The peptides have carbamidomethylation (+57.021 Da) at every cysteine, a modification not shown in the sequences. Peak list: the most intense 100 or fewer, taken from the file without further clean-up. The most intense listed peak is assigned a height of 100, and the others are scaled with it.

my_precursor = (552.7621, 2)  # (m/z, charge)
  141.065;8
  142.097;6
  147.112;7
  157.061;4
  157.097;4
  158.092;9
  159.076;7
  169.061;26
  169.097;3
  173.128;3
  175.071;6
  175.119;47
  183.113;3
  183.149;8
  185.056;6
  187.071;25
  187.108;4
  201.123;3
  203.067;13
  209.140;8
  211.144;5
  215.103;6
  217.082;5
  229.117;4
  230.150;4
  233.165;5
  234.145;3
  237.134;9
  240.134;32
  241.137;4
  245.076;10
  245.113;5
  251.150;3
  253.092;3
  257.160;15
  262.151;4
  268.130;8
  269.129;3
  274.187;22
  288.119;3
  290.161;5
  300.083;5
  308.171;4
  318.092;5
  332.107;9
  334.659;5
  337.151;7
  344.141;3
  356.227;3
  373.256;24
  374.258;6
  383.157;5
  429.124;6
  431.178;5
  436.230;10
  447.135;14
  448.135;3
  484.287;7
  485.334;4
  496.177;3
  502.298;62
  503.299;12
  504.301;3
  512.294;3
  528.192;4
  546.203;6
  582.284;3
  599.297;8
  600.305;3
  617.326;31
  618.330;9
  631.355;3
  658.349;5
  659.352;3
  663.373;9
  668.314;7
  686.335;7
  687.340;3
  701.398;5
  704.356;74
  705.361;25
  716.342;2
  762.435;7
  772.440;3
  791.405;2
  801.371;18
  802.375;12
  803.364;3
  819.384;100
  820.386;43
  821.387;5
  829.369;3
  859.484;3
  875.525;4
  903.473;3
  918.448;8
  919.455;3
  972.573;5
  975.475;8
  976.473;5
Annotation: 157.097 int(GV), 158.092 y1-NH3, 159.076 a2, 169.061 b2-H2O, 175.071 int(DS-CO), 175.119 y1, 185.056 int(DS-H2O), 187.071 b2, 187.108 int(VD-CO), 201.123 int(EV-CO), 203.067 int(DS), 215.103 int(VD), 217.082 int(DE-CO), 229.117 int(EV), 245.076 int(DE), 257.160 y2-NH3, 268.130 b3-H2O, 274.187 y2, 300.083 int(DSD-H2O), 318.092 int(DSD), 332.107 int(SDE), 356.227 y3-NH3, 373.256 y3, 374.258 y3 M+1, 383.157 b4-H2O, 431.178 int(SDEV), 447.135 int(DSDE), 448.135 int(DSDE) M+1, 484.287 y4-H2O, 502.298 y4, 503.299 y4 M+1, 504.301 y4 M+2, 617.326 y5, 618.330 y5 M+1, 704.356 y6, 705.361 y6 M+1, 801.371 y7-H2O, 802.375 y7-H2O M+1, 819.384 y7, 820.386 y7 M+1, 821.387 y7 M+2, 918.448 y8, 919.455 y8 M+1, 975.475 y9, 976.473 y9 M+1
Ranking:
1. EGVDSDEVVR (near certain)
Modified residues: none
Chemical formula: C44H73N13O20
Monoisotopic mass: 1103.5095 Da
Precursor mass error: +0.1 ppm
Share of listed intensity explained: 72%
Bond coverage: 9 of 9
Protein match: 3-oxoacyl-[acyl-carrier-protein] reductase FabG (MMYC01_201127, A0A175WEJ3)
Organism: Madurella mycetomatis
Observed mass: 1103.510 Da
Order not shown by the fragments: none

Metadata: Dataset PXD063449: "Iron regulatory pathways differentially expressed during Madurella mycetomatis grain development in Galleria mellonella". Taxonomy: Madurella mycetomatis. Sample conditions: strain: MM55; material: mycelia; treatment: iron limitation; time: 7 days; medium: iron-deplete yeast nitrogen base with glucose and glutamine, pH 6.5; extract: SDS lysate, FASP tryptic digest. The peptides result from digestion with trypsin. Acquired on Q Exactive with HCD.